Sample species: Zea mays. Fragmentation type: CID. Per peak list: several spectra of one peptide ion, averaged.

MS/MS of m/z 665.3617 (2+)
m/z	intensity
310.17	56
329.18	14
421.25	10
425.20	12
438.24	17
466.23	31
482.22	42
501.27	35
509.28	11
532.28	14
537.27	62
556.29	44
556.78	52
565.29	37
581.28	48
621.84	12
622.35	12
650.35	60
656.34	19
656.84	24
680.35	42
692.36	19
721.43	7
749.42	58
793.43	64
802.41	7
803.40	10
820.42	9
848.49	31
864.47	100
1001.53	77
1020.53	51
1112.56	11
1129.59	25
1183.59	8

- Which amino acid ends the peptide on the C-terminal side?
  Lysine, i.e. K.

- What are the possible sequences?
  1. SIQHALVVGDYK (99%)

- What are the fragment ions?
  864.47 y8+; 1001.53 y9+; 793.43 y7+; 537.27 b5+; 650.35 b6+; 749.42 b7+; 310.17 y2+; 556.78 y10-NH3++; 1020.53 b10+; 581.28 y5+; 556.29 y10-H2O++; 482.22 y4+; 680.35 y6+; 565.29 y10++; 501.27 y9++; 466.23 b4+; 848.49 b8+; 1129.59 y10+; 656.84 p-NH3++; 656.34 p-H2O++; 438.24 a4+; 329.18 b3+; 622.35 a6+; 621.84 y11++; 425.20 y3+; 509.28 a5+; 1112.56 y10-NH3+; 421.25 int. HALV; 1183.59 b11+; 721.43 a7+